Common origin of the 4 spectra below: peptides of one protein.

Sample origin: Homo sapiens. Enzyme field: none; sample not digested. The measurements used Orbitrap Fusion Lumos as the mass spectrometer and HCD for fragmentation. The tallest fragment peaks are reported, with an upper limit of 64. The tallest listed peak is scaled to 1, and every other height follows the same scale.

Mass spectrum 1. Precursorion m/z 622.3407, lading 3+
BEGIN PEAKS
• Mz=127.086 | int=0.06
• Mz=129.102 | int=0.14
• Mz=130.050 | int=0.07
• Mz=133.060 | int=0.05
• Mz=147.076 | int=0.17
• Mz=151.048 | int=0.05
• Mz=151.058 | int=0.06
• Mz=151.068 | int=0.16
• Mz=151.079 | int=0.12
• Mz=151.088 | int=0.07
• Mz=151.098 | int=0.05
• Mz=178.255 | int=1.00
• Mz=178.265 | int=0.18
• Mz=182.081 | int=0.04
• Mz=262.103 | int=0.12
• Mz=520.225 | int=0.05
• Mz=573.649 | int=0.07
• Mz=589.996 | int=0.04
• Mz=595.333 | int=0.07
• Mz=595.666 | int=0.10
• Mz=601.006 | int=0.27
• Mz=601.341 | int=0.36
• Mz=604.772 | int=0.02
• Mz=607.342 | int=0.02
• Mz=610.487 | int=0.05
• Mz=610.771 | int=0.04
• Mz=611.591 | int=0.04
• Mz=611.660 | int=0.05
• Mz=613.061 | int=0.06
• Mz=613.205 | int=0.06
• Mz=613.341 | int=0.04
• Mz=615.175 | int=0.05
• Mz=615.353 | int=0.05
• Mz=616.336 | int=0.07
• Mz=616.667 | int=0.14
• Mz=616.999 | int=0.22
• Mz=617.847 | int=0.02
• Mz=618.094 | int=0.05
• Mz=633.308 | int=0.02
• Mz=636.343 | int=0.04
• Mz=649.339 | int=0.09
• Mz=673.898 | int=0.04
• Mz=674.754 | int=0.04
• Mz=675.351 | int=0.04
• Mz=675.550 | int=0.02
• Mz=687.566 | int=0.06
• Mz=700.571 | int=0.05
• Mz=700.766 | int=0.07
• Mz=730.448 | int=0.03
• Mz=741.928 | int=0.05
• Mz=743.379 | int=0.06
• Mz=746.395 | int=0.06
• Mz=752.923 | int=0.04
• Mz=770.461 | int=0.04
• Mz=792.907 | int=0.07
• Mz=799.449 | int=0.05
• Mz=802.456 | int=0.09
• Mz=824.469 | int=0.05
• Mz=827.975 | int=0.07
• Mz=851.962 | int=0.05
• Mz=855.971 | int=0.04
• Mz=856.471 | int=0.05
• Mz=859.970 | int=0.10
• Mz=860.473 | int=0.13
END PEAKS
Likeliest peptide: GPNNHLLKNM[+15.9949]KKIVDQ
Confidence: 99%
Other contenders: none in contention
Explained peaks:
  147.076 y1
  262.103 y2
  730.448 y6
  741.928 y12 2+
  855.971 y14 2+
  520.225 b5
  633.308 b6
  746.395 b7
  752.923 b13 2+
  802.456 b14 2+
  859.970 b15 2+
  130.050 y1-NH3
  856.471 b8-H2O
  127.086 a2
  601.006 prec-CH4SO 3+
  616.336 prec-H2O 3+
  616.667 prec-NH3 3+
  601.341 prec-CH4SO 3+ M+1
  616.999 prec-NH3 3+ M+1
  860.473 b15 2+ M+1

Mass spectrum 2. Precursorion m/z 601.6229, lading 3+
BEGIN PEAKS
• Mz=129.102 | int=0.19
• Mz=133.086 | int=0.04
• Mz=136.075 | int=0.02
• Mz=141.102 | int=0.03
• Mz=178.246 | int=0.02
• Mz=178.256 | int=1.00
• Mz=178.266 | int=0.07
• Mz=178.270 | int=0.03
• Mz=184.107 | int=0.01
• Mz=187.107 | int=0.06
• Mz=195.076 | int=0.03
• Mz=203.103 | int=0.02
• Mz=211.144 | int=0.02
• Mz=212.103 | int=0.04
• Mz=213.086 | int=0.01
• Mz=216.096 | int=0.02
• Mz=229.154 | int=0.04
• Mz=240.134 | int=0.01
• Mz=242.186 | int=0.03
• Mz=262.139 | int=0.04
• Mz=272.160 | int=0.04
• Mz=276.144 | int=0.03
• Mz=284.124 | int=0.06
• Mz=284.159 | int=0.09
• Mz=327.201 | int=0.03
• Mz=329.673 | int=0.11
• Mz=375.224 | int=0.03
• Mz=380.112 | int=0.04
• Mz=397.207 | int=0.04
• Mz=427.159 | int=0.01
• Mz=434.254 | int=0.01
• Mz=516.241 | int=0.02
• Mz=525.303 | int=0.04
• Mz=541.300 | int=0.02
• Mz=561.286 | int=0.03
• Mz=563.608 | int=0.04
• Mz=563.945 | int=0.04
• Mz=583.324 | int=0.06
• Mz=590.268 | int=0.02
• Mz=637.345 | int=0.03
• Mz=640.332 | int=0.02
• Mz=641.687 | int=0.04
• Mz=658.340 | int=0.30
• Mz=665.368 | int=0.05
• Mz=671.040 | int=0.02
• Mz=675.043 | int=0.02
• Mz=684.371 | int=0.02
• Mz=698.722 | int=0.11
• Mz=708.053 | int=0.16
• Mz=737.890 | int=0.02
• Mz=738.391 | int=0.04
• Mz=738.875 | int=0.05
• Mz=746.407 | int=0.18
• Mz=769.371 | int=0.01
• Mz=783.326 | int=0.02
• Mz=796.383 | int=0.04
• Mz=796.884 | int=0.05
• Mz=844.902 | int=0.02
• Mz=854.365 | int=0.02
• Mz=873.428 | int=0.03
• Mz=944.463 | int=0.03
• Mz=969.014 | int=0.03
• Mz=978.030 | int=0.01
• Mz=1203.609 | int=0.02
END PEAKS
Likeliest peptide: NPDGFEKAASQPGELKD
Confidence: 99%
Other contenders: none in contention
Explained peaks:
  262.139 y2
  375.224 y3
  561.286 y5
  658.340 y6
  329.673 y6 2+
  873.428 y8
  944.463 y9
  738.875 y14 2+
  796.383 y15 2+
  844.902 y16 2+
  563.608 y16 3+
  212.103 b2
  640.332 y6-H2O
  769.371 y7-NH3
  195.076 b2-NH3
  184.107 a2
  284.124 internal-PGE
  397.207 internal-PGEL
  525.303 internal-PGELK
  563.945 y16 3+ M+1
  796.884 y15 2+ M+1

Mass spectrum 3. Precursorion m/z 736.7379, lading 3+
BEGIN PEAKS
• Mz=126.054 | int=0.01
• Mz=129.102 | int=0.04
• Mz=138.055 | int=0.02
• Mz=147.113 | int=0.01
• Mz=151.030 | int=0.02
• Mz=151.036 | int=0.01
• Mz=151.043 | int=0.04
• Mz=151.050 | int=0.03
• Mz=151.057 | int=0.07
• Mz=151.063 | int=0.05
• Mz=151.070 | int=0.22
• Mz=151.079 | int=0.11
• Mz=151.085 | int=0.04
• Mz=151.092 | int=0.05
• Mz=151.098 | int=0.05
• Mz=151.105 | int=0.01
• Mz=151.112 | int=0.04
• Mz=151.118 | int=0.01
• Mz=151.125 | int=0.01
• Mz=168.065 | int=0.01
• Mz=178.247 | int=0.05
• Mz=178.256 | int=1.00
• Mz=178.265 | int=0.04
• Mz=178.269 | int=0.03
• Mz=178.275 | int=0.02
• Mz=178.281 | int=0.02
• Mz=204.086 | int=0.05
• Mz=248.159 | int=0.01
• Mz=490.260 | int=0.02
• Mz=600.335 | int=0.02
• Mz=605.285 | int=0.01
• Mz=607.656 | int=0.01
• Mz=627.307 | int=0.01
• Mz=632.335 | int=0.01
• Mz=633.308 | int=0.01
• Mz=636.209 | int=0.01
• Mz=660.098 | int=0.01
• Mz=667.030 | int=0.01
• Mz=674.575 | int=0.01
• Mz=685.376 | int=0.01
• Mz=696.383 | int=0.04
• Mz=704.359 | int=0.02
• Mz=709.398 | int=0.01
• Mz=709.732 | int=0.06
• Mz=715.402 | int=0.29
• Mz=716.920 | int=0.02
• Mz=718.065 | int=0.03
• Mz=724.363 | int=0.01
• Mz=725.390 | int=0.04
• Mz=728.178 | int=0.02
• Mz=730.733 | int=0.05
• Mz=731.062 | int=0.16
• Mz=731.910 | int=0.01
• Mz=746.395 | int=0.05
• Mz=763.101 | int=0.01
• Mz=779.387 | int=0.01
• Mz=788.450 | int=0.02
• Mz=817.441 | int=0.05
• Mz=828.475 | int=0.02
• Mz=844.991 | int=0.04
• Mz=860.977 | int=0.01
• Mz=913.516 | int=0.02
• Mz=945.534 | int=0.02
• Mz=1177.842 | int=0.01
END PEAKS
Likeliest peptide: GPNNHLLKNM[+15.9949]KKIVDQNTK
Confidence: 99%
Other contenders: none in contention
Explained peaks:
  147.113 y1
  248.159 y2
  490.260 y4
  605.285 y5
  704.359 y6
  817.441 y7
  945.534 y8
  731.910 y12 2+
  788.450 y13 2+
  844.991 y14 2+
  913.516 y15 2+
  685.376 y17 3+
  633.308 b6
  746.395 b7
  632.335 b11 2+
  696.383 b12 2+
  129.102 y1-H2O
  715.402 prec-CH4SO 3+
  730.733 prec-H2O 3+
  731.062 prec-NH3 3+

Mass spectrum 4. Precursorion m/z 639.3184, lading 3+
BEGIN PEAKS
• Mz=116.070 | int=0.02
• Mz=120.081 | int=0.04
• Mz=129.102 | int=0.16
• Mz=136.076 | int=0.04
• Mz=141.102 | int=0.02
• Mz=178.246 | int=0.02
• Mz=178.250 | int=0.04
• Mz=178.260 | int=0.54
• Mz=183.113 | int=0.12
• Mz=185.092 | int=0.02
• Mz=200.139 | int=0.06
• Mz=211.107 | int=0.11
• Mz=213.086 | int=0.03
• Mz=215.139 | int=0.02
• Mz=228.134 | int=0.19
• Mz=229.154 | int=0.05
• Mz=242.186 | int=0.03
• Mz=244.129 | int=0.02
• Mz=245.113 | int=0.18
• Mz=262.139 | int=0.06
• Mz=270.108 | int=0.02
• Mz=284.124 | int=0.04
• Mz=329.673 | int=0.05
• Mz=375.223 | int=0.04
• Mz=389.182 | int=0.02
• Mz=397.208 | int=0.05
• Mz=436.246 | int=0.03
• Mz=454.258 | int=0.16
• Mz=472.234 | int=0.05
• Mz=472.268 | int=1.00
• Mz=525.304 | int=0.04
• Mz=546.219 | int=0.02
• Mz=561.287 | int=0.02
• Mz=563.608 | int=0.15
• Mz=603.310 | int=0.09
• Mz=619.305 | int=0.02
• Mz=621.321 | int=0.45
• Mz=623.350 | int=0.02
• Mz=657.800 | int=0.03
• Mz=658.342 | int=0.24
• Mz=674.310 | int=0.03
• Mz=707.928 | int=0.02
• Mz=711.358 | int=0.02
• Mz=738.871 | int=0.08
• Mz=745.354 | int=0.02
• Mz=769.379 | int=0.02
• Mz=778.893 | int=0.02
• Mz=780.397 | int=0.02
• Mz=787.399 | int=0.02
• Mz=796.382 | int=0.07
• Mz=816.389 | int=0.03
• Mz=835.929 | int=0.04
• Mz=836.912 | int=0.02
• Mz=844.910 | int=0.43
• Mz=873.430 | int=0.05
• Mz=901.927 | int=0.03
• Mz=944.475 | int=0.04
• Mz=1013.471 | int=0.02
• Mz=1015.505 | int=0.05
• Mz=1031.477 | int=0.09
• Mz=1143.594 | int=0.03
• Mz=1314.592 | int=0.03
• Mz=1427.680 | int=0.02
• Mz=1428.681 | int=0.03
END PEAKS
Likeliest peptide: LNPDGFEKAASQPGELKD
Confidence: 99%
Other contenders: none in contention
Explained peaks:
  262.139 y2
  375.223 y3
  561.287 y5
  658.342 y6
  329.673 y6 2+
  873.430 y8
  944.475 y9
  1015.505 y10
  1143.594 y11
  738.871 y14 2+
  796.382 y15 2+
  844.910 y16 2+
  563.608 y16 3+
  901.927 y17 2+
  228.134 b2
  244.129 y2-H2O
  245.113 y2-NH3
  769.379 y7-NH3
  211.107 b2-NH3
  200.139 a2
  270.108 internal-PDG
  284.124 internal-PGE
  397.208 internal-PGEL
  525.304 internal-PGELK
  546.219 internal-PDGFE
  674.310 internal-PDGFEK
  120.081 imm(F)

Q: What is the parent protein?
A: Carboxypeptidase E (CPE, P16870).

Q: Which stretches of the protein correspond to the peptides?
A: LNPDGFEKAASQPGELKD (157-174), NPDGFEKAASQPGELKD (158-174), GPNNHLLKNMKKIVDQ (206-221), GPNNHLLKNMKKIVDQNTK (206-224).

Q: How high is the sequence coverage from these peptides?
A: 37 out of 476 residues (8%).